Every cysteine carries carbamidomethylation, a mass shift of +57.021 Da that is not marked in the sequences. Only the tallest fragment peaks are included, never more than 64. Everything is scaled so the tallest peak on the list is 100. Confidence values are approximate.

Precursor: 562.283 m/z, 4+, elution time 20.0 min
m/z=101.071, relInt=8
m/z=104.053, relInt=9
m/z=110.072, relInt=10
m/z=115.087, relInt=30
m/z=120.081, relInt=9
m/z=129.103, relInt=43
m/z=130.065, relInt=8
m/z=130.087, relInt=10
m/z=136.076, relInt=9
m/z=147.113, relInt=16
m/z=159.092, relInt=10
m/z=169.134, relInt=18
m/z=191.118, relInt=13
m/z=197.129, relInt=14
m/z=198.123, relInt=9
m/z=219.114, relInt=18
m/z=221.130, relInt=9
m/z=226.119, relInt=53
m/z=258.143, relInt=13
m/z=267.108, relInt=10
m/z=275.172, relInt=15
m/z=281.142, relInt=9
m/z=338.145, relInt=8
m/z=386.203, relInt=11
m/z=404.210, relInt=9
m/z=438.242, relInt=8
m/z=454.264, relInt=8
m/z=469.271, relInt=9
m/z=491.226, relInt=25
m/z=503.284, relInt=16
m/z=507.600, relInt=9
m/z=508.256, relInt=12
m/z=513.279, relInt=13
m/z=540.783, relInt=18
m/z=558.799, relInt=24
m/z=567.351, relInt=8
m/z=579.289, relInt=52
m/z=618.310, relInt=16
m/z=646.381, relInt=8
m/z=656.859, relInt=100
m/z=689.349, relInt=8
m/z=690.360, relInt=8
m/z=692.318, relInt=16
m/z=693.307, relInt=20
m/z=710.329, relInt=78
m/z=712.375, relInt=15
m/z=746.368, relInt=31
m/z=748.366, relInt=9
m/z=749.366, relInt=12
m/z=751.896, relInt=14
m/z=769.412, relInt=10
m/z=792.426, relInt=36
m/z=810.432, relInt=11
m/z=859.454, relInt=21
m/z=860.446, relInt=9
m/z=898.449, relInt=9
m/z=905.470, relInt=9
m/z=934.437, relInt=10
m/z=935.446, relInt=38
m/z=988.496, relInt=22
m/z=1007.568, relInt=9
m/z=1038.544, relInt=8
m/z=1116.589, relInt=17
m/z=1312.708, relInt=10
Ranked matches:
1. [Gln->pyro-Glu]-QIHEAM[Oxidation]PQPVKELGADVEQK - confident
PTMs: cyclisation to pyroglutamate on the N-terminus and oxidation on M6; Chemical formula: C97H156N26O33S; Calculated mass: 2245.1049 Da; Share of listed intensity explained: 45%; Bond coverage: 13 of 19; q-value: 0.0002; Taxon: Vibrio cholerae; Residues whose order the peaks leave open: Q1-E4, A5-M6, P7-Q8, P9-V10
Explained peaks:
  147.113 y1+
  275.172 y2+
  404.210 y3+
  503.284 y4+
  618.310 y5+
  689.349 y6+
  746.368 y7+
  859.454 y8+
  988.496 y9+
  1116.589 y10+
  558.799 y10++
  1312.708 y12+
  656.859 y12++
  438.242 y12+++
  769.412 y14++
  513.279 y14+++
  491.226 b4+
  129.103 y1-H2O+
  130.087 y1-NH3+
  258.143 y2-NH3+
  386.203 y3-H2O+
  197.129 a2+
  338.145 HEA internal
  454.264 PVKE internal
  567.351 PVKEL internal
  101.071 imm. Q
  104.053 imm. M
  110.072 imm. H

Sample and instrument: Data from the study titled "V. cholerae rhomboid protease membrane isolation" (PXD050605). Derived from Vibrio cholerae O1 biovar El Tor str. N16961. Recorded for this sample: strain: N16961; material: membrane fraction; fraction: gel band 10. Enzyme used for proteolysis: trypsin. For these measurements the instrument was Orbitrap Fusion Lumos.